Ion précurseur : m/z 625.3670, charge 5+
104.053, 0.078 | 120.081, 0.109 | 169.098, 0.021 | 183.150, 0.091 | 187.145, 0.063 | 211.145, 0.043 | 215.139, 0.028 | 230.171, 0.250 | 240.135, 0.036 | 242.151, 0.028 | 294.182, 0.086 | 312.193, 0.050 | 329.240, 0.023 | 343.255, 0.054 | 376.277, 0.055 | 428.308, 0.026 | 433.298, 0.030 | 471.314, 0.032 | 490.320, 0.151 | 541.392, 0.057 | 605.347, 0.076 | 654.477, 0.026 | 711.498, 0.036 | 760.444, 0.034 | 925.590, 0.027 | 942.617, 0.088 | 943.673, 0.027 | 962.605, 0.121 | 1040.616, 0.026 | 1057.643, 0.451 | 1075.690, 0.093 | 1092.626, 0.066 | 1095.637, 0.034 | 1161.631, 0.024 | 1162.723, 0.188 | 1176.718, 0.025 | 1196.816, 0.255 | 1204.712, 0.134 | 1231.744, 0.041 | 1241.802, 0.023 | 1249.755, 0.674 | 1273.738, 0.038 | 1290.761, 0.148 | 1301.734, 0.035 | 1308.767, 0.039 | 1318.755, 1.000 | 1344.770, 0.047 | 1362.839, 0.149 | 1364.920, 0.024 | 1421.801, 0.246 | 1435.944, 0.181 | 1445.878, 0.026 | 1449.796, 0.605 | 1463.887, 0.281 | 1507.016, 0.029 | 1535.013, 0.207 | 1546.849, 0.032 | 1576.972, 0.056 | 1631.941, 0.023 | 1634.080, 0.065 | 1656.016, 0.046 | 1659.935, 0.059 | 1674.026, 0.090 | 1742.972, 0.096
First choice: (+229.16)-LQGGK(+229.16)DFNMPLTISSLK(+229.16)DGGK(+229.16) - firm
Mods: a TMT 6/10/11-plex tag on the N-terminus, a TMT 6/10/11-plex tag on K5, a TMT 6/10/11-plex tag on K17 and a TMT 6/10/11-plex tag on K21
Theoretical neutral mass: 3121.7981 Da
Precursor error: +0.2 ppm
Protein's organism: Homo sapiens
Measured neutral mass: 3121.799 Da
Order not shown by the fragments: G3-K5
Interpreted peaks: 104.053 is immonium M; 120.081 is immonium F; 183.150 is int PL-CO; 187.145 is int LT-CO; 211.145 is int PL; 215.139 is int LT; 230.171 is cleaved tag; 294.182 is int PLT-H2O; 312.193 is int PLT; 343.255 is b1; 376.277 is y1; 433.298 is y2; 471.314 is b2; 490.320 is y3; 605.347 is y4; 925.590 is b5-NH3; 942.617 is b5; 962.605 is y5; 1040.616 is b6-NH3; 1057.643 is b6; 1075.690 is y6; 1162.723 is y7; 1176.718 is a7; 1204.712 is b7; 1231.744 is y8-H2O; 1249.755 is y8; 1290.761 is a8; 1301.734 is b8-NH3; 1318.755 is b8; 1362.839 is y9; 1421.801 is a9; 1445.878 is y10-H2O; 1449.796 is b9; 1463.887 is y10; 1546.849 is b10; 1576.972 is y11; 1631.941 is a11; 1656.016 is y12-H2O; 1659.935 is b11; 1674.026 is y12; 1742.972 is b12-H2O

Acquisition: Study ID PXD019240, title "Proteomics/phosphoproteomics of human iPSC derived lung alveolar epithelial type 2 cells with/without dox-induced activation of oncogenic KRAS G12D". The biological source of the sample is Homo sapiens. The sample: strain: iPSC line with NKX2-1 GFP and SFTPC tdTomato reporters; material: iPSC-derived alveolar epithelial type 2 cells; genotype: doxycycline-inducible KRAS G12D in AAVS1; extract: whole proteome; tmt mix: doxycycline vs vehicle. Enzyme: trypsin. Acquisition was done on Q Exactive HF-X. Multiply charged fragments may be listed at their singly charged m/z, since the data were charge-deconvoluted.